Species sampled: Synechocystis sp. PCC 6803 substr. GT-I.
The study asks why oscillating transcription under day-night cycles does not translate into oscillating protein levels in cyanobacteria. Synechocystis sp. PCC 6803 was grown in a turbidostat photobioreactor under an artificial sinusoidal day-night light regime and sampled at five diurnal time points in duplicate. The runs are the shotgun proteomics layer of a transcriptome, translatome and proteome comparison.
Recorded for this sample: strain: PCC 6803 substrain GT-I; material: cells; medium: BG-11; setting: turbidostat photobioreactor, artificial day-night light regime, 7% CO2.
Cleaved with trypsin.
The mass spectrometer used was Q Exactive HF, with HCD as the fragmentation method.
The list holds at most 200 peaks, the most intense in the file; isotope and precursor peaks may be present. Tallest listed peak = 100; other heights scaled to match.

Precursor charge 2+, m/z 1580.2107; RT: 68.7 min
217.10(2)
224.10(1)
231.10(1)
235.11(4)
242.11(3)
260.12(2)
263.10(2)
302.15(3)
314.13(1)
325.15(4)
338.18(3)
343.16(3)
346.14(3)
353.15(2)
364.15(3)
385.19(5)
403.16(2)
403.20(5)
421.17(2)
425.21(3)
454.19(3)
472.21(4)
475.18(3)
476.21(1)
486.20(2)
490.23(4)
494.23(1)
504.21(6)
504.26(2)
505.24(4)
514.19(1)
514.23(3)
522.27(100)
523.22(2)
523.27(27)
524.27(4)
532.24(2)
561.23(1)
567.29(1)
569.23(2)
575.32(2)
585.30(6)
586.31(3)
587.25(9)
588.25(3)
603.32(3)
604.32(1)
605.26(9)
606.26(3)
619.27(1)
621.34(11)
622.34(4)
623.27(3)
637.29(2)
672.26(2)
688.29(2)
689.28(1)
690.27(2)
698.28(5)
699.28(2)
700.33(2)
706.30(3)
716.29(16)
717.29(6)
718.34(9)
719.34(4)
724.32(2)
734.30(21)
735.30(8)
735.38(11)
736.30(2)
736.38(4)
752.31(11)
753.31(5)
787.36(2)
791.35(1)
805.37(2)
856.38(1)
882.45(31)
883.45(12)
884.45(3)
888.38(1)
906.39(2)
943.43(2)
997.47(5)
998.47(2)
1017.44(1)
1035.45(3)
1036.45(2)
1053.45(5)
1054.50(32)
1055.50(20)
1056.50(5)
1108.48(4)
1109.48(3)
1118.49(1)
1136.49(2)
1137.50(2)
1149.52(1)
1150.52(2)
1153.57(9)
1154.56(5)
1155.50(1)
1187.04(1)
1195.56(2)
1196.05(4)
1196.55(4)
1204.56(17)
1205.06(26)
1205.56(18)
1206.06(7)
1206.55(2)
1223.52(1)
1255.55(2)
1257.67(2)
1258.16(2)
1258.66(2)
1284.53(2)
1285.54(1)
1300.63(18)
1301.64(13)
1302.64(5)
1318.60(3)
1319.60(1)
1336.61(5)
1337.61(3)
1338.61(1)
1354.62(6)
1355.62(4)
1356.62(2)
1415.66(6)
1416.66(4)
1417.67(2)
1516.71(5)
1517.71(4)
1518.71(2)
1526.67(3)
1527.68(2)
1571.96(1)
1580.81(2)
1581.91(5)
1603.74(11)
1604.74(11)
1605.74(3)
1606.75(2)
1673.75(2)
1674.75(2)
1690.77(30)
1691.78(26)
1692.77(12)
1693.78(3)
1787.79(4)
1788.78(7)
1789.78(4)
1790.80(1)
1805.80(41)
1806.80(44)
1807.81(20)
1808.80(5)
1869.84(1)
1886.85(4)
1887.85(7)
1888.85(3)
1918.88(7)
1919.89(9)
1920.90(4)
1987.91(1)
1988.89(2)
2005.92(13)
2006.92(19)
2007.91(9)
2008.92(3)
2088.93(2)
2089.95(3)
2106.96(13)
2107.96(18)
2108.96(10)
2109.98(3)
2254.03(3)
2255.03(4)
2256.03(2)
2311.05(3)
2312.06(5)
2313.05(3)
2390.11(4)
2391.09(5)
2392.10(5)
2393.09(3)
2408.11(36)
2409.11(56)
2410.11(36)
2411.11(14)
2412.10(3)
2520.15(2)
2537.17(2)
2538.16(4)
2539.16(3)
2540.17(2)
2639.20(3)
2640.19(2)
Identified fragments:
internal-TE: 231.10
a2: 235.11
internal-TGT-H2O: 242.11
internal-TGT: 260.12
b2: 263.10
internal-PGF: 302.15
y2: 338.18
b3-H2O: 346.14
b3: 364.15
b4-H2O: 403.16
internal-PGFT: 403.20
b4: 421.17
y3: 425.21
internal-DFNV: 476.21
internal-PGFTS: 490.23
b5-H2O: 504.21
y4-H2O: 504.26
y4-NH3: 505.24
y4: 522.27
y4 isotope: 523.27
y4 2nd isotope: 524.27
internal-PGFTSI: 603.32
internal-PGFTSI isotope: 604.32
b6-H2O: 605.26
b6-H2O isotope: 606.26
y5: 621.34
y5 isotope: 622.34
b6: 623.27
a7: 724.32
b7-H2O: 734.30
b7-H2O isotope: 735.30
y6: 735.38
b7-H2O 2nd isotope: 736.30
y6 isotope: 736.38
b7: 752.31
b7 isotope: 753.31
y7: 882.45
y7 isotope: 883.45
y7 2nd isotope: 884.45
b9-H2O: 888.38
b9: 906.39
y8: 997.47
y8 isotope: 998.47
b10-H2O: 1035.45
b10-H2O isotope: 1036.45
b10: 1053.45
y9: 1054.50
y9 isotope: 1055.50
y9 2nd isotope: 1056.50
b11-H2O: 1136.49
b11-H2O isotope: 1137.50
y10: 1153.57
y10 isotope: 1154.56
y22-H2O^2: 1195.56
y22-NH3^2: 1196.05
y22-NH3^2 isotope: 1196.55
y22^2: 1204.56
y22^2 isotope: 1205.06
y22^2 2nd isotope: 1205.56
y22^2 3rd isotope: 1206.06
b12-H2O: 1223.52
y11: 1300.63
y11 isotope: 1301.64
y11 2nd isotope: 1302.64
b13-H2O: 1336.61
b13-H2O isotope: 1337.61
b13-H2O 2nd isotope: 1338.61
b13: 1354.62
b13 isotope: 1355.62
b13 2nd isotope: 1356.62
y12: 1415.66
y12 isotope: 1416.66
y12 2nd isotope: 1417.67
y13: 1516.71
y13 isotope: 1517.71
y13 2nd isotope: 1518.71
y14: 1603.74
y14 isotope: 1604.74
y14 2nd isotope: 1605.74
y14 3rd isotope: 1606.75
y15-NH3: 1673.75
y15-NH3 isotope: 1674.75
y15: 1690.77
y15 isotope: 1691.78
y15 2nd isotope: 1692.77
y15 3rd isotope: 1693.78
y16-H2O: 1787.79
y16-NH3: 1788.78
y16-NH3 isotope: 1789.78
y16-NH3 2nd isotope: 1790.80
y16: 1805.80
y16 isotope: 1806.80
y16 2nd isotope: 1807.81
y16 3rd isotope: 1808.80
y17: 1918.88
y17 isotope: 1919.89
y17 2nd isotope: 1920.90
y18-H2O: 1987.91
y18-NH3: 1988.89
y18: 2005.92
y18 isotope: 2006.92
y18 2nd isotope: 2007.91
y18 3rd isotope: 2008.92
y19-NH3: 2089.95
y19: 2106.96
y19 isotope: 2107.96
y19 2nd isotope: 2108.96
y19 3rd isotope: 2109.98
y20: 2254.03
y20 isotope: 2255.03
y20 2nd isotope: 2256.03
y21: 2311.05
y21 isotope: 2312.06
y21 2nd isotope: 2313.05
y22-H2O: 2390.11
y22-H2O isotope: 2391.09
y22-H2O 2nd isotope: 2392.10
y22-H2O 3rd isotope: 2393.09
y22: 2408.11
y22 isotope: 2409.11
y22 2nd isotope: 2410.11
y22 3rd isotope: 2411.11
y23: 2537.17
y23 isotope: 2538.16
y23 2nd isotope: 2539.16
y23 3rd isotope: 2540.17
Peptide: N[Deamidated]FTGTTEPGFTSIN[Deamidated]SSTDFVGDFNVPSYR, 99%
Theoretical neutral mass: 3158.3993 Da | Precursor error: +2.4 ppm | Matched intensity: 85% | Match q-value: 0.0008 | Organism: Synechocystis sp.